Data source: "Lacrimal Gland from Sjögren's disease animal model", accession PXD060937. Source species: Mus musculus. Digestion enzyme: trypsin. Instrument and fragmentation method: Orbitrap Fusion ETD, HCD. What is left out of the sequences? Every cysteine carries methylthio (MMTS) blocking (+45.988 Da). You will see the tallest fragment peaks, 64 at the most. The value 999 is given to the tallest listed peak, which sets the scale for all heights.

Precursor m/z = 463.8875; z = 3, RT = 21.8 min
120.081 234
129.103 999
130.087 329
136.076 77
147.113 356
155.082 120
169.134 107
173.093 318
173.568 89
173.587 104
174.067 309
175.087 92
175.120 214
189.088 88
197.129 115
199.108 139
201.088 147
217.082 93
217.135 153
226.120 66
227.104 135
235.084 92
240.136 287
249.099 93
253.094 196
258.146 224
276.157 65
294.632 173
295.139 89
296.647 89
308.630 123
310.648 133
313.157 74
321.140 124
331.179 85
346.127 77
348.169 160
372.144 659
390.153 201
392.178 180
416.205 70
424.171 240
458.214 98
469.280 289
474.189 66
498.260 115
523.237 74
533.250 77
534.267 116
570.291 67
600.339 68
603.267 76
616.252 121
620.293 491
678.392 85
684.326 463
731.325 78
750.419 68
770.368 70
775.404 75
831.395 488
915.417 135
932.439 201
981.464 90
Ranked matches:
1. AEEKPSQPVCQK: 99%
Mods: only the fixed ones
Precursor error: -1.5 ppm
Backbone bonds with an ion: 6 of 11
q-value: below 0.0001
Species: Mus musculus
Explained peaks: 129.10 (y1-18) | 130.09 (y1-17) | 147.11 (y1) | 173.09 (a2) | 201.09 (b2) | 258.15 (y2-17) | 310.65 (y5(2+)) | 346.13 (internal PVC) | 424.17 (y3) | 458.21 (prec-17(3+)) | 474.19 (internal QPVC) | 523.24 (y4) | 603.27 (y5-17) | 620.29 (y5) | 731.33 (y6-17) | 770.37 (b7) | 915.42 (y8-17) | 932.44 (y8)